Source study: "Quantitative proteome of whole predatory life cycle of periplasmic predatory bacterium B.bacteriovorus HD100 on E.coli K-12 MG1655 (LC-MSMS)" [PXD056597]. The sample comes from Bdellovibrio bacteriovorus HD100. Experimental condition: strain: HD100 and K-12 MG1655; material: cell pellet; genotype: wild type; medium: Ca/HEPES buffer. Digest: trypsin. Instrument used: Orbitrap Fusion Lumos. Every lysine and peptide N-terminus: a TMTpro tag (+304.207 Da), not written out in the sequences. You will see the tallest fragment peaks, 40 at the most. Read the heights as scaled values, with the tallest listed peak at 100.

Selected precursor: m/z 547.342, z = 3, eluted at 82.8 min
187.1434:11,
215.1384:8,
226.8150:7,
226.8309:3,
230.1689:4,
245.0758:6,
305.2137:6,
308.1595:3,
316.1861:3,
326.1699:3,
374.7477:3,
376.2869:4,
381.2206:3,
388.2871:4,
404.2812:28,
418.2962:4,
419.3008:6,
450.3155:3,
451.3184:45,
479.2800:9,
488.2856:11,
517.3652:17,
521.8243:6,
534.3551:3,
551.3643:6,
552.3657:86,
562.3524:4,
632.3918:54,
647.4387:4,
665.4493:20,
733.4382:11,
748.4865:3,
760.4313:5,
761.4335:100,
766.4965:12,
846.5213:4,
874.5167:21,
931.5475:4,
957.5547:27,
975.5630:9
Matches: {"VLDELTLTK": "99%"}
Calculated monoisotopic mass: 1639.0053 Da
Matched intensity: 85%
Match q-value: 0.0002
From protein: Keratin, type I cytoskeletal 10 (KRT10, P13645)
Species: Homo sapiens
Precursor neutral mass: 1639.004 Da
Residues whose order the peaks leave open: none
Explained peaks: 187.1434 -> int(LT-CO); 215.1384 -> int(LT); 245.0758 -> int(DE); 305.2137 -> whole tag; 316.1861 -> int(TLT); 374.7477 -> y4-H2O++; 376.2869 -> a1; 404.2812 -> b1; 451.3184 -> y1; 517.3652 -> b2; 534.3551 -> y2-H2O; 552.3657 -> y2; 632.3918 -> b3; 647.4387 -> y3-H2O; 665.4493 -> y3; 733.4382 -> a4; 748.4865 -> y4-H2O; 761.4335 -> b4; 766.4965 -> y4; 846.5213 -> a5; 874.5167 -> b5; 957.5547 -> b6-H2O; 975.5630 -> b6